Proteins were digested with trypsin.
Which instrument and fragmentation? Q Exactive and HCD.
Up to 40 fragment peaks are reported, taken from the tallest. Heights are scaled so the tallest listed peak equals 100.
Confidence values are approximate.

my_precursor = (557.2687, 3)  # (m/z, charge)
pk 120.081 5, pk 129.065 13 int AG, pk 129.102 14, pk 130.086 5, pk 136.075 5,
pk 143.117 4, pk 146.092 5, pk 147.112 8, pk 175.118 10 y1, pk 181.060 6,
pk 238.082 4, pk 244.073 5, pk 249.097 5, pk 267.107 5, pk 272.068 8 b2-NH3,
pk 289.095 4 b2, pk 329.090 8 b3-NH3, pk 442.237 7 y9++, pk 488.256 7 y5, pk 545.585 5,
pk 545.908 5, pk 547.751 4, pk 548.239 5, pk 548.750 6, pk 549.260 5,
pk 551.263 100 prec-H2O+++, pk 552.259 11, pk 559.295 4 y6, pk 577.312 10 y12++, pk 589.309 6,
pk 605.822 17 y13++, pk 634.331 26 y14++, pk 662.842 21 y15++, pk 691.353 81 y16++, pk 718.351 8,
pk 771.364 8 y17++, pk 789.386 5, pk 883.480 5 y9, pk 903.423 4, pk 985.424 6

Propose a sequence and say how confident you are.
QC[+57.0215]GGGGGGRPNLAQAGGR (0.99)

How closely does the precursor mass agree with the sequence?
The computed m/z is 557.2694; the error is therefore -1.2 ppm.

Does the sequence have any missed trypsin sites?
It has none.

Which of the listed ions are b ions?
b2.